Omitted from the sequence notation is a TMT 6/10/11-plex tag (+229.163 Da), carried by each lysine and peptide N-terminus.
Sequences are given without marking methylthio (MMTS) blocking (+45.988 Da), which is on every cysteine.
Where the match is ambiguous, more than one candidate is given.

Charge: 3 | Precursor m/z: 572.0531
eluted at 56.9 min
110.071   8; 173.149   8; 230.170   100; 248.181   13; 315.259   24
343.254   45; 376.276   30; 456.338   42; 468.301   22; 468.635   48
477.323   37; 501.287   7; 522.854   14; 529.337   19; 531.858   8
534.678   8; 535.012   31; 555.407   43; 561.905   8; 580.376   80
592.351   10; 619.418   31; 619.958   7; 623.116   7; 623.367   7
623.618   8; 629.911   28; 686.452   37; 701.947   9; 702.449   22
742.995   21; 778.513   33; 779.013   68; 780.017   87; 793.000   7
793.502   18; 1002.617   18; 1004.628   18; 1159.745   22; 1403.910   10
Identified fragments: 376.276 y1, 477.323 y2, 592.351 y3, 1159.745 y6, 580.376 y6++, 629.911 y7++, 686.452 y8++, 343.254 b1, 456.338 b2, 555.407 b3, 561.905 b6++, 619.418 b7++, 315.259 a1, 230.170 whole tag
Peptide candidates:
- IIVPLKDTK: 99%
Elemental formula: C72[13C]12H147N14[15N]3O19
Cleavages seen: 6 of 8
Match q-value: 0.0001
Source protein: Titin (Ttn, A2ASS6)
Organism: Mus musculus
Observed mass: 1713.137 Da
Stretches of unproven order: P4-K6

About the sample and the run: Organism(s): Mus musculus. Recorded for this sample: strain: C57BL/6J; material: quadriceps muscle; extract: TiO2 phosphopeptide enrichment (acetyl-lysine flow-through); sex: male; mixed groups: young, aged, aged + Corylin, pooled reference. Proteins were digested with trypsin. Instrument used: Orbitrap Fusion Lumos.